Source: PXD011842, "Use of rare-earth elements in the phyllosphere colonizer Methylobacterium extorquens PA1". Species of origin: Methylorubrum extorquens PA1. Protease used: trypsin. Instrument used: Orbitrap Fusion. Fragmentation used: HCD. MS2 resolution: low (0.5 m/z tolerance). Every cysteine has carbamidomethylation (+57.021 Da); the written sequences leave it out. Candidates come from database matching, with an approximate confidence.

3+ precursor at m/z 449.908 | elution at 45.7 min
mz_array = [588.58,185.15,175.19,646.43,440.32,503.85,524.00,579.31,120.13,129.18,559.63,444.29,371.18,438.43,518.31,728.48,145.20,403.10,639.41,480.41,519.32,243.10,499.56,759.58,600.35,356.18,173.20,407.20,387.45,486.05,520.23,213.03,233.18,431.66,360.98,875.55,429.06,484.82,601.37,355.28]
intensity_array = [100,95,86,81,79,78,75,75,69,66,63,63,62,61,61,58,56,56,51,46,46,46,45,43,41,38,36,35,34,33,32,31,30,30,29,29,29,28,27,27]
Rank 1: ATESSLLKDLDR 0.99
Formula: C56H98N16O22; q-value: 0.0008; From protein: Uncharacterized protein (BK022_06325, A0A1S1P7X4); Location: 59-70; Species: Methylorubrum extorquens
Matched peaks:
145.20  a(2)+
173.20  b(2)+
175.19  y(1)+
444.29  precursor-H2O+++
480.41  y(8)++
518.31  y(4)+
524.00  y(9)++
588.58  y(10)++
646.43  y(5)+
759.58  y(6)+